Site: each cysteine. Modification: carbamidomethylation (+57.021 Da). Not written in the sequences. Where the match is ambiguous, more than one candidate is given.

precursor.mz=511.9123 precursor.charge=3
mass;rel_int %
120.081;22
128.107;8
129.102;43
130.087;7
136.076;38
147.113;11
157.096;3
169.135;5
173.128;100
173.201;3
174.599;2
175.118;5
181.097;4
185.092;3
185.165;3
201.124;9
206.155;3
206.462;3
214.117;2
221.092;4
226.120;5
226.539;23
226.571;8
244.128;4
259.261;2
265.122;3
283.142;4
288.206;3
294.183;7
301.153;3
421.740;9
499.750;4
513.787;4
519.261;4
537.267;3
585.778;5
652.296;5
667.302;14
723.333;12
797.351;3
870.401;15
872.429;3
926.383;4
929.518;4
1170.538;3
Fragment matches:
* 120.081 = immonium F
* 129.102 = y1-18
* 130.087 = y1-17
* 136.076 = immonium Y
* 147.113 = y1
* 173.128 = a2
* 201.124 = b2
* 221.092 = YG internal
* 244.128 = DK internal
* 294.183 = y2
* 301.153 = GDK internal
* 499.750 = y8^2
* 519.261 = y4-18
* 537.267 = y4
* 585.778 = y10^2
* 652.296 = y5
* 667.302 = y11^2
* 723.333 = y6
* 870.401 = y7
* 1170.538 = y10
Best candidate: SIYGDKFADENFK
Probability: 99%
Other contenders: none
Modifications: none
Elemental formula: C70H100N16O23
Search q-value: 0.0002

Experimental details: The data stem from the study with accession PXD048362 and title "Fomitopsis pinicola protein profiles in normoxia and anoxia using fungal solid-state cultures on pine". The sample was sourced from Fomitopsis pinicola. The digesting enzyme was trypsin. Spectra were acquired on Orbitrap Exploris 480.